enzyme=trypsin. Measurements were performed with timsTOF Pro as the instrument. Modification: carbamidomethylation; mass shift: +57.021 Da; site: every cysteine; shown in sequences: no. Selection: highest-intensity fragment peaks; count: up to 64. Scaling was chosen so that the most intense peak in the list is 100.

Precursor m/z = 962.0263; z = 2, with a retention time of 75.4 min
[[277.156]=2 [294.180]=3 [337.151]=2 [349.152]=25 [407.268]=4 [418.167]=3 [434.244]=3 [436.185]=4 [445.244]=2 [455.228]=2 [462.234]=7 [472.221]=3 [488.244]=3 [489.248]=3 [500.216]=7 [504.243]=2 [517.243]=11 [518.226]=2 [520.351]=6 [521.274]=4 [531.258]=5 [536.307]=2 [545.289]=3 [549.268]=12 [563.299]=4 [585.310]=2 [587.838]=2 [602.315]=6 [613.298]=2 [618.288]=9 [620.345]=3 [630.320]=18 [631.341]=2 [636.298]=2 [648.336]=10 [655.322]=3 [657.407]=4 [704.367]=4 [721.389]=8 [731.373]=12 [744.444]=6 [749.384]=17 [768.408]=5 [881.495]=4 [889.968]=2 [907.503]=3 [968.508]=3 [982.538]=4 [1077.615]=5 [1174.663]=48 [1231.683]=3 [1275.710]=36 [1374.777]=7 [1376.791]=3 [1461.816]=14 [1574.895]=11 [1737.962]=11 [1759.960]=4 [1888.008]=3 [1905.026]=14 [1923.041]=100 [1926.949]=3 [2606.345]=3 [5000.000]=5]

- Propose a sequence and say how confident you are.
  GQYLSVTPLGYSHLIFK
ID confidence: firm, 99%

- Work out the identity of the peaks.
  277.156 → y2-17
294.180 → y2
349.152 → b3
407.268 → y3
434.244 → a4
462.234 → b4
520.351 → y4
521.274 → a5
531.258 → b5-18
549.268 → b5
587.838 → y10^2+
620.345 → a6
630.320 → b6-18
648.336 → b6
655.322 → internal-PLGYSH
657.407 → y5
721.389 → a7
731.373 → b7-18
744.444 → y6
749.384 → b7
907.503 → y7
1077.615 → y9
1174.663 → y10
1275.710 → y11
1374.777 → y12
1461.816 → y13
1574.895 → y14
1737.962 → y15
1923.041 → p

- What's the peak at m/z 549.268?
  The peak at m/z 549.268 is the ion b5, which here means the first 5 residues (GQYLS), charge 1+.

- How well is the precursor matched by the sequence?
  Expected m/z 962.0224; deviation +4.1 ppm.

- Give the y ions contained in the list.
  y2, y3, y4, y5, y6, y7, y9, y10, y11, y12, y13, y14 and y15.